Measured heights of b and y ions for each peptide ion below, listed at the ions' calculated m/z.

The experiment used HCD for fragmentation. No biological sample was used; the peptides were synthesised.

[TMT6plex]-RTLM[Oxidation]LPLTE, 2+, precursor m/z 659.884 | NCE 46
(148.060 100) y1
(374.223 100) b4(2+)
(249.108 91) y2
(600.403 63) b3
(386.271 46) b1
(747.438 29) b4
(487.319 24) b2
(430.765 15) b5(2+)
(459.245 13) y4
(479.291 12) b6(2+)
(860.523 9) b5
(362.192 3) y3

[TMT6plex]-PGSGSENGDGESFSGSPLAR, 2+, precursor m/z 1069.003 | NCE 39
(1107.543 100) y11
(175.119 63) y1
(1030.464 56) b9
(456.293 35) y4
(921.479 32) y9
(384.244 25) b2
(471.276 25) b3
(744.373 21) b6
(858.415 18) b7
(615.330 17) b5
(528.298 16) b4
(687.378 15) y7
(600.346 13) y6
(1216.528 12) b11
(246.156 9) y2
(834.447 9) y8
(1393.634 9) y14
(543.325 8) y5
(915.437 8) b8
(1087.485 8) b10
(1279.591 8) y13
(1303.560 8) b12
(1050.521 4) y10
(1222.570 4) y12
(1681.714 4) b16
(1450.628 3) b13
(1537.660 3) b14
(1609.709 3) y16
(1666.730 3) y17
(327.223 2) b1
(1594.682 2) b15
(1810.784 2) y19

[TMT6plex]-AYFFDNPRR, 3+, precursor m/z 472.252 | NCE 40
(464.271 100) b2
(175.119 70) y1
(301.207 62) b1
(271.662 60) y4(2+)
(611.339 53) b3
(214.640 20) y3(2+)
(873.434 20) b5
(542.316 8) y4
(428.273 7) y3
(557.775 6) y8(2+)
(758.407 6) b4
(476.243 5) y7(2+)
(657.343 4) y5
(804.411 4) y6
(402.709 3) y6(2+)
(951.480 3) y7
(987.477 3) b6
(329.175 2) y5(2+)
(331.220 2) y2
(620.819 2) b8(2+)
(1084.530 1) b7

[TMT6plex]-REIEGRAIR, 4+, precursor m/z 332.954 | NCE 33
(286.685 100) y5(2+)
(351.206 71) y6(2+)
(175.119 58) y1
(359.240 54) y3
(407.748 51) y7(2+)
(324.193 36) b6(3+)
(288.203 29) y2
(472.270 27) y8(2+)
(258.161 24) b2(2+)
(379.224 24) b4(2+)
(193.639 19) b1(2+)
(314.703 15) b3(2+)
(347.872 4) b7(3+)
(515.314 4) b2
(180.124 3) y3(2+)
(315.182 3) y8(3+)
(521.304 3) b7(2+)

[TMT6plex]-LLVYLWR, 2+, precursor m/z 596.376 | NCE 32
(175.119 100) y1
(831.554 68) b5
(718.470 46) b4
(343.254 44) b1
(849.498 40) y6
(1017.633 33) b6
(456.338 28) b2
(555.407 23) b3
(736.414 16) y5

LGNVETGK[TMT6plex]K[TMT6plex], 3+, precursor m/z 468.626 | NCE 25
(510.826 100) y5(2+)
(446.305 44) y4(2+)
(645.893 29) y8(2+)
(560.361 25) y6(2+)
(395.781 18) y3(2+)
(285.156 17) b3
(617.382 11) y7(2+)
(384.224 6) b4
(376.276 5) y1
(171.113 4) b2
(367.270 2) y2(2+)
(513.267 2) b5

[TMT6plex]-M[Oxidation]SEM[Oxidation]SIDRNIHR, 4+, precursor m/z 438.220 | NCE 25
(505.778 100) y8(2+)
(579.296 67) y9(2+)
(464.238 29) b2
(462.262 25) y7(2+)
(593.280 25) b3
(405.720 24) y6(2+)
(377.206 18) b1
(175.119 10) y1
(348.207 9) y5(2+)
(386.533 7) y9(3+)
(312.178 5) y2
(337.521 3) y8(3+)
(232.474 2) y5(3+)
(539.305 2) y4
(643.817 2) y10(2+)
(663.305 2) b9(2+)
(740.316 2) b4
(827.348 2) b5
(308.510 1) y7(3+)

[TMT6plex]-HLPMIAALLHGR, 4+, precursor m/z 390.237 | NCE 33
(367.229 100) b1
(480.313 47) b2
(369.199 37) y3
(737.442 29) y7
(482.283 27) y4
(232.140 18) y2
(666.405 16) y6
(185.103 15) y3(2+)
(289.187 15) b3(2+)
(354.707 13) b4(2+)
(595.367 13) y5
(175.119 10) y1
(411.249 10) b5(2+)
(446.767 9) b6(2+)
(850.526 9) y8
(708.406 8) b4
(184.118 7) b1(2+)
(333.706 6) y6(2+)
(241.645 5) y4(2+)
(298.187 4) y5(2+)
(240.660 3) b2(2+)
(360.211 3) y10(3+)
(425.767 3) y8(2+)
(981.566 3) y9
(491.287 2) y9(2+)

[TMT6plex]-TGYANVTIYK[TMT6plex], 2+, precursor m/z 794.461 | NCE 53
(388.239 100) b2
(551.303 80) b3
(331.218 70) b1
(736.383 55) b5
(622.340 40) b4
(376.276 34) y1
(539.339 17) y2
(835.451 5) b6
(753.471 2) y4
(652.423 1) y3

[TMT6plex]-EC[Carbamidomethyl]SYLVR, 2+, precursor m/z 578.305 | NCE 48
(175.119 100) y1
(606.275 82) b3
(519.243 43) b2
(359.213 36) b1
(769.339 32) b4
(274.187 11) y2
(797.397 9) y6
(387.271 7) y3
(550.335 6) y4
(637.367 4) y5
(882.423 3) b5